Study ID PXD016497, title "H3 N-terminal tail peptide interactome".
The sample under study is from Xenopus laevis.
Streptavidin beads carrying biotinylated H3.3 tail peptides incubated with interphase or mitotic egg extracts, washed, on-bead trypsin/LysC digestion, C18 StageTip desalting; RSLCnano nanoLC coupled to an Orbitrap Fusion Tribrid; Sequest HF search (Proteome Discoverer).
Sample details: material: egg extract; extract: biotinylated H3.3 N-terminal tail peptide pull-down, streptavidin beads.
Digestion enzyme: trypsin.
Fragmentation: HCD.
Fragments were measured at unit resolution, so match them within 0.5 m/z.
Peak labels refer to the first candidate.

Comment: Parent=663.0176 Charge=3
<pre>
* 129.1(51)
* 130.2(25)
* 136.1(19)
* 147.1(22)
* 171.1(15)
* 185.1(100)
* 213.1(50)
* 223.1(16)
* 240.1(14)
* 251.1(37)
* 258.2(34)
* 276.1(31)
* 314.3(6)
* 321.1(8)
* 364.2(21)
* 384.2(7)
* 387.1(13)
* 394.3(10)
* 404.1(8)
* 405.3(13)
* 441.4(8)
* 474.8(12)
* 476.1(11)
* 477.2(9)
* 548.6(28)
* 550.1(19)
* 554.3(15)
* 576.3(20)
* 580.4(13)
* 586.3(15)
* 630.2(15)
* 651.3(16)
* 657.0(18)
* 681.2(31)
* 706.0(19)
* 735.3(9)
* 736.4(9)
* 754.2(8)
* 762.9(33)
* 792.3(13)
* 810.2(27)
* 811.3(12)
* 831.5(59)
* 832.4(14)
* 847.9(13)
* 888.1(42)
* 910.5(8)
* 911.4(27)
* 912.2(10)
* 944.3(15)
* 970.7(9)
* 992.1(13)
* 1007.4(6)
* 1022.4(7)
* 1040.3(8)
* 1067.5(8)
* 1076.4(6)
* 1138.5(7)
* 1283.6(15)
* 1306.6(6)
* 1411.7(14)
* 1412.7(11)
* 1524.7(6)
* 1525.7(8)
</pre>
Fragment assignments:
- 147.1: y1 +K
- 276.1: y2 +E
- 681.2: y5 +YLE
- 810.2: y6 +E
- 911.4: y7 +T
- 1283.6: y10 +EDQ
- 1411.7: y11 +K
- 1524.7: y12 +L
- 762.9: y12++
- 831.5: y13++ +H
- 888.1: y14++ +L
- 944.3: y15++ +I
- 630.2: y15+++
- 213.1: b2 +VI
- 576.3: b5 +LHL
- 474.8: b8++ +KED
- 1076.4: b9 +Q
- 1306.6: b11 +TE
- 735.3: b12++ +Y
- 129.1: y1-H2O
- 387.1: y3-H2O
- 1022.4: y8-NH3
- 580.4: b10-H2O++
- 185.1: a2
- 792.3: y6-H2O or b13++
- 847.9: b14-NH3++ or b14-H2O++
- 657.0: prec-H2O+++
- 136.1: Y immonium
- 811.3: y6 isotope
- 912.2: y7 isotope
- 1412.7: y11 isotope
Sequence: VILHLKEDQTEYLEEK
How sure: 99%
Calculated mass: 1986.0310 Da
Explained intensity: 61%
Backbone bonds with an ion: 13 of 15
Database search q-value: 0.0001
Observed mass: 1986.031 Da
Residues whose order the peaks leave open: E7-D8, L13-E14